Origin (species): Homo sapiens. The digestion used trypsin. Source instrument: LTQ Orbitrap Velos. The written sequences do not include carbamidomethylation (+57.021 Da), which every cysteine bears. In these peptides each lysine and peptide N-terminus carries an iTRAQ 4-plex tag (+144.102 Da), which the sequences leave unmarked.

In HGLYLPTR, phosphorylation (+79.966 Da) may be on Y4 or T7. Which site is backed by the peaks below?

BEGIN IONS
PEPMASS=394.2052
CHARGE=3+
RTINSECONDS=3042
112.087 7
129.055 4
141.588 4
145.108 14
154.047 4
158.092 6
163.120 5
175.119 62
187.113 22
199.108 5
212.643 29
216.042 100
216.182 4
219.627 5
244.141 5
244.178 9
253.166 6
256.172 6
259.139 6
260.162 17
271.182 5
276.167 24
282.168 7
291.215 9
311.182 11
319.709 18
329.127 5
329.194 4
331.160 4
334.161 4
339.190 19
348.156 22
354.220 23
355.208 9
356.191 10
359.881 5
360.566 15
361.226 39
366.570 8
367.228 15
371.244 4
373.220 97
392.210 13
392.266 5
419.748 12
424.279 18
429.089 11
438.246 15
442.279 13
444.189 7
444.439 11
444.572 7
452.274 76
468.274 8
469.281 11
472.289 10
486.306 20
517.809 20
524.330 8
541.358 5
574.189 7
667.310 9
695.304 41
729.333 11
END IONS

The fragment evidence, y2 at 276.167, y3 at 373.220 and b4 at 695.304, agrees with Y4 but not with T7. The answer is Y4, corresponding to HGLY(+79.97)LPTR.

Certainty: 0.99
Peak identities: 175.119: y1, 276.167: y2, 373.220: y3, 187.113: y3(2+), 486.306: y4, 729.333: y5, 282.168: b1, 141.588: b1(2+), 339.190: b2, 452.274: b3, 695.304: b4, 348.156: b4(2+), 158.092: y1-NH3, 259.139: y2-NH3, 355.208: y3-H2O, 356.191: y3-NH3, 469.281: y4-NH3, 424.279: a3, 667.310: a4, 199.108: int(PT), 112.087: imm(R-NH3), 216.042: imm(Y(ph)), 145.108: intact tag